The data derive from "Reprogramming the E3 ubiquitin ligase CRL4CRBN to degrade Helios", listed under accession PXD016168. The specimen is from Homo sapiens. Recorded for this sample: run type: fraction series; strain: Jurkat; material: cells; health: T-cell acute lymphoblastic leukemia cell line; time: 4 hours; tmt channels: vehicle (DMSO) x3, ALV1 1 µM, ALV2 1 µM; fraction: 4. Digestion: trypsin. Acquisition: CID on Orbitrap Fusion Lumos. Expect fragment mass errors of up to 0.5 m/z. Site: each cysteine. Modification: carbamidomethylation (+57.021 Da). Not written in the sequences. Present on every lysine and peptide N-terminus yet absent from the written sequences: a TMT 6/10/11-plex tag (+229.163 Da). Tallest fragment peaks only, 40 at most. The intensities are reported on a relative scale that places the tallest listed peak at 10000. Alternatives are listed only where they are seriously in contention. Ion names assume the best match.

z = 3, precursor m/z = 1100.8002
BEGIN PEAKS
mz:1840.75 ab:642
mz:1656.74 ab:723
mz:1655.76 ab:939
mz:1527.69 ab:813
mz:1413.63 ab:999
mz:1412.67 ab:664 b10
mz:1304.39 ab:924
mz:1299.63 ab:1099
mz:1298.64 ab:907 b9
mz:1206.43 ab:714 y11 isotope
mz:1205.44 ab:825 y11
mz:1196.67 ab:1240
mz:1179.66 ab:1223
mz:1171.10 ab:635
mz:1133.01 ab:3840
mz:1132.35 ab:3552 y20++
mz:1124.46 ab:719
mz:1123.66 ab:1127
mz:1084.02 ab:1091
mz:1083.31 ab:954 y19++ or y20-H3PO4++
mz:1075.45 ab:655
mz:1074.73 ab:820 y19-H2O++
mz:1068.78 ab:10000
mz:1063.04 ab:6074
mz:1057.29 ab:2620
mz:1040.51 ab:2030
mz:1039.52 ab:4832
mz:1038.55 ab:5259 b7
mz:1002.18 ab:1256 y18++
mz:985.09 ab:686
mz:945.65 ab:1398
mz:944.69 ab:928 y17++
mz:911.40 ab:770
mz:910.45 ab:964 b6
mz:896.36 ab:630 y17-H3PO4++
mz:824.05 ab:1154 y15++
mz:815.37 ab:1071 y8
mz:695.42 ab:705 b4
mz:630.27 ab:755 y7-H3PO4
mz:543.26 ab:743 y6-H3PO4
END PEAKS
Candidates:
1. QSSYSQQPYNNQGQQQNM(ox)ESSGS(ph)QGGR | tentative, 45%
2. QSSYSQQPYNNQGQQQNM(ox)ESS(ph)GSQGGR | speculative, 25%
3. QSSYSQQPYNNQGQQQNM(ox)ES(ph)SGSQGGR | speculative, 15%
4. none of these | speculative, 15%
Same sequence; the site is what is uncertain.
Protein match: TATA-binding protein-associated factor 2N (TAF15, Q92804) | Protein positions: 75-101 | Organism: Homo sapiens